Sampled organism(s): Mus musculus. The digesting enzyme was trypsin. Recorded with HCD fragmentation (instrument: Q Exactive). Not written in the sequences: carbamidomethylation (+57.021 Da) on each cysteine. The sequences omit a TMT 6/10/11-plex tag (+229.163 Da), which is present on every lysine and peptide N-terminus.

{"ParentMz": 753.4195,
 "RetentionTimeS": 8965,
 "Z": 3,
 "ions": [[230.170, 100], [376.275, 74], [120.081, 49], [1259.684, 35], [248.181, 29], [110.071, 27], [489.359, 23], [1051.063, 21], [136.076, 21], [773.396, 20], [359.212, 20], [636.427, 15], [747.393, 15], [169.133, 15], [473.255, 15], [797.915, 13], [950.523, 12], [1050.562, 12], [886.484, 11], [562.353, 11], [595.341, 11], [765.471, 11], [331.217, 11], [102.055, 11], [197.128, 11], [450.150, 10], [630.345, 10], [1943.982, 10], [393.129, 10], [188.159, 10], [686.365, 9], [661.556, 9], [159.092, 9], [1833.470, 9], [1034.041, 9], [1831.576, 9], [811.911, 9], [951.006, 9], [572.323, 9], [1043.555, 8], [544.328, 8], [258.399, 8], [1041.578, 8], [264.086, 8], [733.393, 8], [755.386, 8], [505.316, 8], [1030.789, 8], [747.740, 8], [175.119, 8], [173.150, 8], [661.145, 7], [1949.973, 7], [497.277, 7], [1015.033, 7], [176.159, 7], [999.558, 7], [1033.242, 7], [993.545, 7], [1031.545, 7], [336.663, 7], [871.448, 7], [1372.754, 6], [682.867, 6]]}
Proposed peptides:
  ENVNSLLPVFEEFLK, carrying a sodium ion in place of a proton (+21.982 Da) at an undetermined site, probability 90%
Protein match: Stalled ribosome sensor GCN1 (Gcn1, E9PVA8) | Position in protein: 1290-1304 | Precursor neutral mass: 2257.237 Da
Fragment ions:
102.055 → imm(E)
120.081 → imm(F)
230.170 → cleaved tag
331.217 → a1
359.212 → b1
376.275 → y1
473.255 → b2
489.359 → y2
544.328 → a3
572.323 → b3
630.345 → y8²⁺
636.427 → y3
686.365 → b4
747.740 → prec-NH3³⁺
755.386 → b5-H2O
765.471 → y4
773.396 → b5
886.484 → b6
950.523 → y14²⁺
999.558 → b7
1259.684 → y8
1372.754 → y9